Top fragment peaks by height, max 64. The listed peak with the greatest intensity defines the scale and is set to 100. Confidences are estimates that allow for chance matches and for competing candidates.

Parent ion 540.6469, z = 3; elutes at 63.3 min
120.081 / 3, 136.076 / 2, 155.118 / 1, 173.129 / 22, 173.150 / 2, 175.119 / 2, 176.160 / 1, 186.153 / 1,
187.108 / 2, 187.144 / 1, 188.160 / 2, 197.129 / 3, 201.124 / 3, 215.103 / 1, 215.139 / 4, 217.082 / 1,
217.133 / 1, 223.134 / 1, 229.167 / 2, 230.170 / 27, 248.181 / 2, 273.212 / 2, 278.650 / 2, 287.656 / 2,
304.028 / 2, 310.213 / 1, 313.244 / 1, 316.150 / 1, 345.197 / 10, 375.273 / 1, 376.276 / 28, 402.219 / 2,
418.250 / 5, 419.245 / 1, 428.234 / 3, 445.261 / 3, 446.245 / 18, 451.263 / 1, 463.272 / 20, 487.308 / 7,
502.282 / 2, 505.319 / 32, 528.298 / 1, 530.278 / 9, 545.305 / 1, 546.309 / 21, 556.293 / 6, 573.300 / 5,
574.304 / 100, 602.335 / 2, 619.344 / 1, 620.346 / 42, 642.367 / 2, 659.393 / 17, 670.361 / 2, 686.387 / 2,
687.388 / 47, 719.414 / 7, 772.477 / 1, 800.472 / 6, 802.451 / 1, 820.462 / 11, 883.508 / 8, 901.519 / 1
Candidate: [TMT6plex]-DTQLITVDEK[TMT6plex]
Est. probability: 0.99
Monoisotopic mass: 1618.9183 Da; Precursor error: +0.3 ppm; Share of listed intensity explained: 85%; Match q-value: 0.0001; Source protein: NADH dehydrogenase [ubiquinone] iron-sulfur protein 4, mitochondrial (Ndufs4, Q9CXZ1); Neutral mass: 1618.919 Da
Ion assignments:
120.081 / 3 (?), 136.076 / 2 (?), 155.118 / 1 (?), 173.129 / 22 (int TV-28), 173.150 / 2 (?), 175.119 / 2 (?), 176.160 / 1 (?), 186.153 / 1 (?),
187.108 / 2 (int VD-28), 187.144 / 1 (int IT-28), 188.160 / 2 (?), 197.129 / 3 (int IT-18), 201.124 / 3 (int TV), 215.103 / 1 (int VD), 215.139 / 4 (int IT), 217.082 / 1 (?),
217.133 / 1 (?), 223.134 / 1 (?), 229.167 / 2 (?), 230.170 / 27 (intact tag), 248.181 / 2 (?), 273.212 / 2 (?), 278.650 / 2 (?), 287.656 / 2 (?),
304.028 / 2 (?), 310.213 / 1 (?), 313.244 / 1 (?), 316.150 / 1 (int TVD), 345.197 / 10 (b1), 375.273 / 1 (?), 376.276 / 28 (y1), 402.219 / 2 (y5-17^2+),
418.250 / 5 (a2), 419.245 / 1 (?), 428.234 / 3 (b2-18), 445.261 / 3 (?), 446.245 / 18 (b2), 451.263 / 1 (?), 463.272 / 20 (?), 487.308 / 7 (y2-18),
502.282 / 2 (?), 505.319 / 32 (y2), 528.298 / 1 (?), 530.278 / 9 (?), 545.305 / 1 (?), 546.309 / 21 (a3), 556.293 / 6 (b3-18), 573.300 / 5 (?),
574.304 / 100 (b3), 602.335 / 2 (y3-18), 619.344 / 1 (?), 620.346 / 42 (y3), 642.367 / 2 (?), 659.393 / 17 (a4), 670.361 / 2 (b4-17), 686.387 / 2 (?),
687.388 / 47 (b4), 719.414 / 7 (y4), 772.477 / 1 (a5), 800.472 / 6 (b5), 802.451 / 1 (y5-18), 820.462 / 11 (y5), 883.508 / 8 (b6-18), 901.519 / 1 (b6)

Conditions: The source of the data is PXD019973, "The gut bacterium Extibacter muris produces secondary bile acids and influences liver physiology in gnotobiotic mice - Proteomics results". The sample was taken from Mus musculus. Experimental condition: material: liver. Peptides were generated by digestion with trypsin. The instrument used was Q Exactive HF.